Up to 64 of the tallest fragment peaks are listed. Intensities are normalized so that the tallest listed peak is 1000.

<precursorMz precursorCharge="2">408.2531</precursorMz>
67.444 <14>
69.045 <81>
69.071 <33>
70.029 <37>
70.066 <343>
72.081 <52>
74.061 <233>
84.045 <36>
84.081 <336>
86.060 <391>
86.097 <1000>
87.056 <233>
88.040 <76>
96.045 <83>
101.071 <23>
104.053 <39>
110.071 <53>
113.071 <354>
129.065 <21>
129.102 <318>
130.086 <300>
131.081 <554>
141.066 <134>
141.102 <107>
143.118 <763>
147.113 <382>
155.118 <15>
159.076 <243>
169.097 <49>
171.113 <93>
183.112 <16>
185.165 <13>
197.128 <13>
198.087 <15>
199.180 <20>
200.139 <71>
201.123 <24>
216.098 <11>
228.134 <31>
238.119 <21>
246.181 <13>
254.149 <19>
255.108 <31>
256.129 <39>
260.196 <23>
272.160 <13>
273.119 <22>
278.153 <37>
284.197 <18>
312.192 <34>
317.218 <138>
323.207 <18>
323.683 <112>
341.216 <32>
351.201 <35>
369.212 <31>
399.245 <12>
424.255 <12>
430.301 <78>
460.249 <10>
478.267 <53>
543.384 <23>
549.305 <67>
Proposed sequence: GTNLLGIK
ID confidence: 99%
Competing matches: nothing close
PTMs: none
Formula: C36H66N10O11
Error: +0.5 ppm
Matched intensity: 55%
Cleavages seen: 6 of 7
Protein: Aconitate hydratase (acnA, A0A0B6AKJ4)
Protein positions: 794-801
Neutral mass: 814.492 Da
Residues the ladder does not order: G1-T2
Assignments: immonium T = 74.061; immonium K-17 = 84.081; immonium L/I = 86.097; immonium N = 87.056; y1-18 = 129.102; y1-17 = 130.086; a2 = 131.081; b2-18 = 141.066; y1 = 147.113; b2 = 159.076; b3-18 = 255.108; y2 = 260.196; b3 = 273.119; int. LLG = 284.197; y3 = 317.218; int. NLL = 341.216; prec-18^2+ = 399.245; y4 = 430.301; y5 = 543.384

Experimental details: Biological source: Priestia megaterium NBRC 15308 = ATCC 14581. The study examines the expression of two isoleucyl-tRNA synthetase genes (ileS1, constitutive; ileS2, stress-induced and conferring mupirocin resistance) in Priestia megaterium. Cells were grown under control conditions and with mupirocin, and their proteomes were analysed. The sample: strain: NBRC 15308 (ATCC 14581). Enzyme: trypsin. The data come from Q Exactive.